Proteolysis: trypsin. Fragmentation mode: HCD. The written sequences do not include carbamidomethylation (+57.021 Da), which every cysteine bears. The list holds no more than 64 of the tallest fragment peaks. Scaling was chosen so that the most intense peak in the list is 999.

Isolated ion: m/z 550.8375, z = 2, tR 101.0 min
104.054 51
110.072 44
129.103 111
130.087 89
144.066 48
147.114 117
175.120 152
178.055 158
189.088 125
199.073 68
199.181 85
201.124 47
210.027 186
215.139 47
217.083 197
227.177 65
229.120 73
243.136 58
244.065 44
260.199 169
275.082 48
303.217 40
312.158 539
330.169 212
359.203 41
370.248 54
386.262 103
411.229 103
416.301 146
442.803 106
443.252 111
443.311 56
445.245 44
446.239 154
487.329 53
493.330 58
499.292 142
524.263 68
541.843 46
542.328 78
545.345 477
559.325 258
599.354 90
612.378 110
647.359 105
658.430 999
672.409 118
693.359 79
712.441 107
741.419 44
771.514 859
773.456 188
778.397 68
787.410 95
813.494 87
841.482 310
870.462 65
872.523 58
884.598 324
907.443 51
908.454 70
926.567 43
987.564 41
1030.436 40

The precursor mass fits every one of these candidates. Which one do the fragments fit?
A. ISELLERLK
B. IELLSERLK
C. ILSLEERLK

Select A (ISELLERLK).

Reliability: 99%
Assigned peaks: 129.103 (y1-H2O), 130.087 (y1-NH3), 147.114 (y1), 189.088 (internal SE-CO), 199.073 (internal SE-H2O), 199.181 (internal LL-CO), 201.124 (b2), 215.139 (internal EL-CO), 217.083 (internal SE), 227.177 (internal LL), 243.136 (internal EL), 260.199 (y2), 312.158 (b3-H2O), 330.169 (b3), 386.262 (y6(2+)), 416.301 (y3), 443.252 (b4), 542.328 (prec-NH3(2+)), 545.345 (y4), 658.430 (y5), 771.514 (y6), 813.494 (a7), 841.482 (b7)